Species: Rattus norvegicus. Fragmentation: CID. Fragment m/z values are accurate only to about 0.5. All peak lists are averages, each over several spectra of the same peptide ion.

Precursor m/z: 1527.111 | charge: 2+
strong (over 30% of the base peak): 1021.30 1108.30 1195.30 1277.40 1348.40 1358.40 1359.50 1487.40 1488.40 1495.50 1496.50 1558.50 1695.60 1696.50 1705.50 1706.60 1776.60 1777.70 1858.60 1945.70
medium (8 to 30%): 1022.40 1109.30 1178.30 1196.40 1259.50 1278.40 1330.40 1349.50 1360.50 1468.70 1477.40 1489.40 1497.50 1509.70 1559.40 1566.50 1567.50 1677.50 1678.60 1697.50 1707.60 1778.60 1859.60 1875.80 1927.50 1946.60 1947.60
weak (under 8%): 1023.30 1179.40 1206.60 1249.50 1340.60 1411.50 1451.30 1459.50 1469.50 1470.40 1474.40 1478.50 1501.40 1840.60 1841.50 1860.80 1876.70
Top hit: VYDYYETDEVAFAEYSSPC(cam)SSDDQNV
Est. probability: 90%
Other contenders: none found
Elemental formula: C132H181N29O53S
Monoisotopic mass: 3052.2080 Da
Intensity explained: 87%
Stretches of unproven order: V1-E9, P18-V26
Interpreted peaks: [(1021.30, "y9"), (1022.40, "y9 isotope"), (1108.30, "y10"), (1109.30, "y10 isotope"), (1178.30, "b9"), (1179.40, "b9 isotope"), (1195.30, "y11"), (1196.40, "y11 isotope"), (1249.50, "a10"), (1259.50, "b10-H2O"), (1277.40, "b10"), (1278.40, "b10 isotope"), (1330.40, "b11-H2O"), (1348.40, "b11"), (1349.50, "b11 isotope"), (1358.40, "y12"), (1359.50, "y12 isotope"), (1487.40, "y13"), (1488.40, "y13 isotope"), (1495.50, "b12"), (1496.50, "b12 isotope"), (1558.50, "y14"), (1559.40, "y14 isotope"), (1566.50, "b13"), (1567.50, "b13 isotope"), (1677.50, "b14-H2O"), (1678.60, "b14-H2O isotope"), (1695.60, "b14"), (1696.50, "b14 isotope"), (1705.50, "y15"), (1706.60, "y15 isotope"), (1776.60, "y16"), (1777.70, "y16 isotope"), (1840.60, "b15-H2O"), (1841.50, "b15-H2O isotope"), (1858.60, "b15"), (1859.60, "b15 isotope"), (1875.80, "y17"), (1876.70, "y17 isotope"), (1945.70, "b16"), (1946.60, "b16 isotope")]